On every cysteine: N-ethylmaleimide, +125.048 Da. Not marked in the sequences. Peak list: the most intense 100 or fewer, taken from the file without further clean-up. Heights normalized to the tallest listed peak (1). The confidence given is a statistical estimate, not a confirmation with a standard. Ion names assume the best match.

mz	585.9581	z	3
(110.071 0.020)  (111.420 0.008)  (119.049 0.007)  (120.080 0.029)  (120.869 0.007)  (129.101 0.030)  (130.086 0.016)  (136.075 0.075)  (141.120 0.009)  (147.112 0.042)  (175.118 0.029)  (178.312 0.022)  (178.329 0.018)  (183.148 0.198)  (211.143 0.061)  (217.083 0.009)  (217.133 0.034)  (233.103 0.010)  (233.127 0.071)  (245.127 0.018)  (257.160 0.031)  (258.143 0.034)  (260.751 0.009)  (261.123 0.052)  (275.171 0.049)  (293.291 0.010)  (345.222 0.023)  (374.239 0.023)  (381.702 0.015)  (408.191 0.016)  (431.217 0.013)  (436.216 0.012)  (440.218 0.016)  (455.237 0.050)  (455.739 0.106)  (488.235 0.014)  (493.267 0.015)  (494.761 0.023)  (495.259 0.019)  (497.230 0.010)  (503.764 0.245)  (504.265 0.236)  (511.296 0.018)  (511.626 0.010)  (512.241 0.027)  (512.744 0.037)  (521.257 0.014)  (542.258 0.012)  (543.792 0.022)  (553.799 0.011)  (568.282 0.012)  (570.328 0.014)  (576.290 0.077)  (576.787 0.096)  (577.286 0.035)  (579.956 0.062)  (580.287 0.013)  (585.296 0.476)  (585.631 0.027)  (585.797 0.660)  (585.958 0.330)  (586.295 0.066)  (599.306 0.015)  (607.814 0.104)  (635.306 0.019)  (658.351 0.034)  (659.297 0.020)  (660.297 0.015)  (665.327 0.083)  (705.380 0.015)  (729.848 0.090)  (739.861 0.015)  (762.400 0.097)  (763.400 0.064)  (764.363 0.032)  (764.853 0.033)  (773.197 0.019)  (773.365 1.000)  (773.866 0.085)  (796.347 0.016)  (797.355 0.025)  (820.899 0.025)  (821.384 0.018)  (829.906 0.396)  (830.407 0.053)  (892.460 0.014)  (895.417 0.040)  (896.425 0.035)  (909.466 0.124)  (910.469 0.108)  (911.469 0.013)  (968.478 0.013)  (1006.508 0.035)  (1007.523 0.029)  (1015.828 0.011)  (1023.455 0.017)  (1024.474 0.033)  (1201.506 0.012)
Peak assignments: 175.118 -> y1, 183.148 -> a2, 211.143 -> b2, 217.083 -> int(SE), 345.222 -> y3, 455.237 -> int(RNPS), 579.956 -> parent-H2O 3+, 580.287 -> parent-H2O 3+ iso1, 585.958 -> parent 3+, 586.295 -> parent 3+ iso1, 599.306 -> y11-NH3 2+, 607.814 -> y11 2+, 658.351 -> y6, 665.327 -> y12 2+, 729.848 -> y13 2+, 764.363 -> y14-H2O 2+, 764.853 -> y14-NH3 2+, 773.365 -> y14 2+, 773.866 -> y14 2+ iso1, 820.899 -> y15-H2O 2+, 829.906 -> y15 2+, 830.407 -> y15 2+ iso1
Top hit: PLSEDQTGRNPSEVAR
Match confidence: 99%
Precursor mass error: -1.3 ppm; Observed mass: 1754.852 Da; Order taken from the database: Q6-N10, P11-E13, V14-A15

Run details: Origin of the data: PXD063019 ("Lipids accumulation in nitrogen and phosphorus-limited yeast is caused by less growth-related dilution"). The study covers Yarrowia lipolytica and Rhodotorula toruloides. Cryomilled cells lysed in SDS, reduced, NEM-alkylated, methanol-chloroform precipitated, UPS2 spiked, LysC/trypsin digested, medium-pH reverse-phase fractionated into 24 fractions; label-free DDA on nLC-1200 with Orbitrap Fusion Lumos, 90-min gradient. Recorded for this sample: strain: IFO0880; material: cells; method: label-free data-dependent acquisition, Orbitrap Fusion Lumos. The proteins had been digested by trypsin. Precursor fragmentation: HCD.